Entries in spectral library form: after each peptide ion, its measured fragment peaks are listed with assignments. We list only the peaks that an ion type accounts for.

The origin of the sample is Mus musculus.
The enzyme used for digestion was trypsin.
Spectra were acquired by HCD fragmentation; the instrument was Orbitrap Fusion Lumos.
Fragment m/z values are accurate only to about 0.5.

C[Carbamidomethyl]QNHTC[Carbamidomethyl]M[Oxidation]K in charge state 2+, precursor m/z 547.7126
'538.69' '100' = precursor-H2O++
Estimated probability: 90%